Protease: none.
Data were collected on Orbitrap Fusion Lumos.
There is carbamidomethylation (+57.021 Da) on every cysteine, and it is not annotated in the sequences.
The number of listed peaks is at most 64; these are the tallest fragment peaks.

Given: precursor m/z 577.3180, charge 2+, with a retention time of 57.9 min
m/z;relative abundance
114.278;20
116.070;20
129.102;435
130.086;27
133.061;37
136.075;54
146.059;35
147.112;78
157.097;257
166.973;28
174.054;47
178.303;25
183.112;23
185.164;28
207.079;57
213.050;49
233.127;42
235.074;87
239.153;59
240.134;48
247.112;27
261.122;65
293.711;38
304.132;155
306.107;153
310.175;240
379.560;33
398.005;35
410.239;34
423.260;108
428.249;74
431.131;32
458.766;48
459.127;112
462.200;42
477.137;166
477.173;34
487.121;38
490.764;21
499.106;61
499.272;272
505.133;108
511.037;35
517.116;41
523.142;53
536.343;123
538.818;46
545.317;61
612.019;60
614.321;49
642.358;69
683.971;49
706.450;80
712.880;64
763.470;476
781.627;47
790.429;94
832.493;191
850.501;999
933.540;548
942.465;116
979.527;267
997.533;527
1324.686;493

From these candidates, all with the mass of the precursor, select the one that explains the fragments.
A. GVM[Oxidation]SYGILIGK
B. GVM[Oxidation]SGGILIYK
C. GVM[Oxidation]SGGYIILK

Choice B, GVM[Oxidation]SGGILIYK.

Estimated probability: 99%
Peak labels:
* 129.102 = a(2)
* 130.086 = y(1)-17
* 136.075 = imm(Y)
* 147.112 = y(1)
* 157.097 = b(2)
* 207.079 = int M[Oxidation]S-28
* 235.074 = int M[Oxidation]S
* 240.134 = b(3)-64
* 247.112 = int VM[Oxidation]
* 304.132 = b(3)
* 310.175 = y(2)
* 423.260 = y(3)
* 490.764 = y(9)-17^2+
* 499.272 = y(9)^2+
* 536.343 = y(4)
* 545.317 = p-64^2+
* 706.450 = y(6)
* 763.470 = y(7)
* 832.493 = y(8)-18
* 850.501 = y(8)
* 933.540 = y(9)-64
* 979.527 = y(9)-18
* 997.533 = y(9)